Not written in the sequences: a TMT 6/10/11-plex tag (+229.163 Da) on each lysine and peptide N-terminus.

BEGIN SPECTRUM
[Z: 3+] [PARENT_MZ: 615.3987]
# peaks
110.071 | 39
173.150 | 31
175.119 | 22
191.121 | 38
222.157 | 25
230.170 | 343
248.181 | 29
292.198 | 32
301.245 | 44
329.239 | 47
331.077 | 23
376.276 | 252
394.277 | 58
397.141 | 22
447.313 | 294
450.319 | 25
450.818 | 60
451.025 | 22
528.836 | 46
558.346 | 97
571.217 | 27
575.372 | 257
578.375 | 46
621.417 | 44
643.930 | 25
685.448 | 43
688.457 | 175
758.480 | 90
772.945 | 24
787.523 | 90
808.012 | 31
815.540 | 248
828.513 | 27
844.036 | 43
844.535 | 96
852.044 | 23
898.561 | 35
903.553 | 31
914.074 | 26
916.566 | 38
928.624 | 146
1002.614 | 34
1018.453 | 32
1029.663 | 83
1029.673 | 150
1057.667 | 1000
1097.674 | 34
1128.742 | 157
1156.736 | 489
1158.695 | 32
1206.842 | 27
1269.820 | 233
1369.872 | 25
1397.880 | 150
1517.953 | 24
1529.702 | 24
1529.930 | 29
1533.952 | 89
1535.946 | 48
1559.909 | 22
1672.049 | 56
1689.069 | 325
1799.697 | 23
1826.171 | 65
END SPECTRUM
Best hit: VKELEVLQAK
ID confidence: 99%
PTMs: only the fixed ones | Calculated monoisotopic mass: 1843.1751 Da | Error: -0.5 ppm | Intensity explained: 70% | Bonds covered: 9 of 9 | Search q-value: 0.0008 | Stretches of unproven order: none
Peak identities:
  230.170 cleaved tag
  301.245 a1+
  329.239 b1+
  376.276 y1+
  447.313 y2+
  558.346 y3-NH3+
  575.372 y3+
  688.457 y4+
  758.480 y9++
  787.523 y5+
  815.540 b3+
  898.561 y6-H2O+
  916.566 y6+
  928.624 b4+
  1029.673 a5+
  1057.667 b5+
  1128.742 a6+
  1156.736 b6+
  1158.695 y8+
  1269.820 b7+
  1397.880 b8+

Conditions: Source species: Canis lupus familiaris. Recorded for this sample: strain: MDCK-II. Proteolysis: trypsin. Spectra from Orbitrap Fusion Lumos.